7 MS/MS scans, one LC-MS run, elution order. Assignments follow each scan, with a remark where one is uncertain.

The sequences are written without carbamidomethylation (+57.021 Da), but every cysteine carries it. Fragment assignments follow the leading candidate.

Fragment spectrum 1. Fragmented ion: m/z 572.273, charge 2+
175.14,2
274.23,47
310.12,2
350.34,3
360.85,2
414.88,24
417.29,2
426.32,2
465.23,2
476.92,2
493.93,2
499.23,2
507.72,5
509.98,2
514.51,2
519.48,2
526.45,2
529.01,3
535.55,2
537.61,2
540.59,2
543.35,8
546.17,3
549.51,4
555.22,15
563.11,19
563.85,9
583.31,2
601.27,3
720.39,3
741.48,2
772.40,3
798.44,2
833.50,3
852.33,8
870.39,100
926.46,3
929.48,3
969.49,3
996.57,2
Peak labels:
175.14  y1 +R
274.23  y2 +V
543.35  y5 +PGD
350.34  y6++ +R
414.88  y7++ +E
507.72  y9++ +AD
601.27  b5
870.39  b8 +PGD
969.49  b9 +V
926.46  y8-NH3
583.31  b5-H2O
852.33  b8-H2O
563.11  p-H2O++
Match: EADERPGDVR
Confidence: very likely, 95%
Mods: none
Molecular formula: C45H74N16O19
Bond coverage: 6 of 9
Observed mass: 1142.531 Da
Residues the ladder does not order: A2-D3, P6-D8

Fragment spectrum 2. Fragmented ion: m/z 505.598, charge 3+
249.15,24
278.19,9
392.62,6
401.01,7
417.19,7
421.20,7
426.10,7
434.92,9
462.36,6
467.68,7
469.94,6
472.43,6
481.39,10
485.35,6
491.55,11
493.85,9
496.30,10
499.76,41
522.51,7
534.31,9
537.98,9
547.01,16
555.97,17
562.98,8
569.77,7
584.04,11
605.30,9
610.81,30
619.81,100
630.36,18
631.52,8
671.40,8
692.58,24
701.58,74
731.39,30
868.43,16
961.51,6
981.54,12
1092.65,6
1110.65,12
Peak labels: none
Match: no confident match
Observed mass: 1513.772 Da

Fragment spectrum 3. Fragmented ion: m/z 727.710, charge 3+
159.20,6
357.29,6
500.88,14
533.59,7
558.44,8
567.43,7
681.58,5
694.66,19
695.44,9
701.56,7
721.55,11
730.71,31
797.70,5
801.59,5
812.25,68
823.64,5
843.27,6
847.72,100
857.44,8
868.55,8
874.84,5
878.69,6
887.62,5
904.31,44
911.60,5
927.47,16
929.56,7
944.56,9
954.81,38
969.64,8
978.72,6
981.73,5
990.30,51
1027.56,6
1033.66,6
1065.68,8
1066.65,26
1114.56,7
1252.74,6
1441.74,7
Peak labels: none
Match: no peptide assigned
Observed mass: 2180.108 Da

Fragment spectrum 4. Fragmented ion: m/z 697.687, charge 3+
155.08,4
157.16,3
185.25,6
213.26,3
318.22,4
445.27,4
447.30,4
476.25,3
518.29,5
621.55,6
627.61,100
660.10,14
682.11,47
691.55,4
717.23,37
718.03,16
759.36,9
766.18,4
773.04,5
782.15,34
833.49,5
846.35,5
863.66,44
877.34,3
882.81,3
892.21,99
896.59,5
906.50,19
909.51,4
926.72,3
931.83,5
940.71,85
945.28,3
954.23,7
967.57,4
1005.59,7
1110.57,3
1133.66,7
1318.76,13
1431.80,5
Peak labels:
759.36  y7
906.50  y8 +F
1005.59  y9 +V
1133.66  y10 +Q
1318.76  y12 +GQ
660.10  y12++
1431.80  y13 +I
766.18  y14++ +V
846.35  y15++ +C
896.59  y16++ +T
954.23  y17++ +D
185.25  b2 +AL
Match: ALDTCVIGQQVFGGHGYIR
Confidence: near certain, 99%
Mods: only the fixed ones
Molecular formula: C92H143N27O27S
Bond coverage: 10 of 18
Observed mass: 2090.039 Da
Residues the ladder does not order: A1-L2, G8-Q9, G13-R19

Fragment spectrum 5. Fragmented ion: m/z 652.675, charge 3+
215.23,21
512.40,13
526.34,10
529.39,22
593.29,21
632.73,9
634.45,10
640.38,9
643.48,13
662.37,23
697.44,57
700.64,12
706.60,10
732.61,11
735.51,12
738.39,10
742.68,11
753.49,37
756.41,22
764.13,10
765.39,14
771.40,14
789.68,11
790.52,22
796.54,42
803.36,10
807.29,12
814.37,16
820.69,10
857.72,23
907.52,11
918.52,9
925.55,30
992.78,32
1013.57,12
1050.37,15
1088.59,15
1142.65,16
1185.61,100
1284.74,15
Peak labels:
512.40  y4
640.38  y5 +Q
697.44  y6 +G
796.54  y7 +V
925.55  y8 +E
1088.59  y9 +Y
1185.61  y10 +P
593.29  y10++
1284.74  y11 +V
742.68  y13++ +AK
807.29  y14++ +E
857.72  y15++ +T
771.40  b7
907.52  y8-H2O
526.34  b5-H2O
753.49  b7-H2O
1013.57  b9-H2O
1142.65  b10-H2O
215.23  a2
Match: ELTEAKVPYEVGQAFFK
Confidence: near certain, 99%
Mods: none
Molecular formula: C92H138N20O27
Bond coverage: 11 of 16
Observed mass: 1955.003 Da
Residues the ladder does not order: E1-L2, A5-K6, A14-K17

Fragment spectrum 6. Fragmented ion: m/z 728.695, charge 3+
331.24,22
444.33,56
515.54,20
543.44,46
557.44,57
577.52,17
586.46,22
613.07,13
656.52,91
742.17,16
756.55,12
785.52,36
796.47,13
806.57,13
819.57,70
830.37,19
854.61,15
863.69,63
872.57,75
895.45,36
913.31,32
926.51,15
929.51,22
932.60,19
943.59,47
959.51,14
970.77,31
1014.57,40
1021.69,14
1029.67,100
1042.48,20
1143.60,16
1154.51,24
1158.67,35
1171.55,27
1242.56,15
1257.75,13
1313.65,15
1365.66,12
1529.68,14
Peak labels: none
Match: no peptide assigned
Observed mass: 2183.063 Da

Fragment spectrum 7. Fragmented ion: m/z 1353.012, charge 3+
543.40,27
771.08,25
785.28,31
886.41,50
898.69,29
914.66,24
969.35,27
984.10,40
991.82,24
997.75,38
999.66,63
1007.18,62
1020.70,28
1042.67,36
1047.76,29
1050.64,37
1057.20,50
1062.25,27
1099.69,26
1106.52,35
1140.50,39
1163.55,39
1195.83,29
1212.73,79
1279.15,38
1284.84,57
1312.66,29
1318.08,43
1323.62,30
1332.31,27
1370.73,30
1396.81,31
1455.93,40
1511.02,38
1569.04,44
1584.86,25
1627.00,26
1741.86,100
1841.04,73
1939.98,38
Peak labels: none
Match: none found
Observed mass: 4056.014 Da

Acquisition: The study cultivates the Antarctic nanohaloarchaeon Candidatus Nanohaloarchaeum antarcticus and shows it depends on the haloarchaeal host Halorubrum lacusprofundi. Proteomics of an enrichment co-culture rich in the nanohaloarchaeon assessed its metabolic pathways and the very large SPEARE protein. Protein from one culture was separated by gel electrophoresis into molecular-weight slices, and each slice was analysed. Cell pellet bead-beaten in RIPA buffer; proteins separated on 3-8% Tris-acetate gel, silver-stained, sliced by size range, reduced, alkylated, trypsin-digested in gel; nanoLC-MS/MS on Orbitrap Fusion Lumos. Experimental condition: run type: fraction series; organism: Candidatus Nanohaloarchaeum antarcticus with Halorubrum lacusprofundi (enrichment co-culture); material: cells (whole cell protein extract); extract: SDS-PAGE gel slice, in-gel trypsin digest; fraction: gel slice 52-95 kDa. Digest: trypsin. MS instrument: Orbitrap Fusion Lumos. Fragment tolerance: 0.5 m/z.